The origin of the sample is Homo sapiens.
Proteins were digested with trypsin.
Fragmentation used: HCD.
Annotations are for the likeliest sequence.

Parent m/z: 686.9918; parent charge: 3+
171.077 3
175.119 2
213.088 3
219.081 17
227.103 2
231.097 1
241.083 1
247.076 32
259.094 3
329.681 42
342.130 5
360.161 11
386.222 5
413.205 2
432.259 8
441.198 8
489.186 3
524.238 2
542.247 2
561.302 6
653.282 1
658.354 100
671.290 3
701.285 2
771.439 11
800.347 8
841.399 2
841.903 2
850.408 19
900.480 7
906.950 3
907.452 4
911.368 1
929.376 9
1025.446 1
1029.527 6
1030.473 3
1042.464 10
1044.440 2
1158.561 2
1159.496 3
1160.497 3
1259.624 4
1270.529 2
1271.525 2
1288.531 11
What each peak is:
m/z 175.119: y1
m/z 213.088: int PD
m/z 219.081: a2
m/z 227.103: int PE
m/z 231.097: int TE
m/z 241.083: int EE-18
m/z 247.076: b2
m/z 259.094: int EE
m/z 329.681: y6^2
m/z 342.130: int PDE
m/z 360.161: b3
m/z 386.222: y7^2
m/z 432.259: y4
m/z 441.198: int PDEV
m/z 489.186: int TEEE
m/z 542.247: int PDEVT
m/z 561.302: y5
m/z 658.354: y6
m/z 671.290: int PDEVTE
m/z 701.285: b6
m/z 771.439: y7
m/z 800.347: b7
m/z 841.399: y15-18^2
m/z 841.903: y15-17^2
m/z 850.408: y15^2
m/z 900.480: y8
m/z 906.950: y16^2
m/z 907.452: y16^2 isotope
m/z 1029.527: y9
m/z 1158.561: y10
m/z 1159.496: b10
m/z 1160.497: b10 isotope
m/z 1259.624: y11
m/z 1270.529: b11-18
m/z 1271.525: b11-18 isotope
m/z 1288.531: b11
Sequence: DMLPDEVTEEELPEGTVR
Match confidence: confident, 99%
Formula: C86H139N21O35S
Theoretical neutral mass: 2057.9463 Da
Bond coverage: 12 of 17
From protein: Glycosyl-phosphatidylinositol-anchored molecule-like protein (GML, Q99445)
Protein positions: 121-138
Organism: Homo sapiens
Measured neutral mass: 2057.954 Da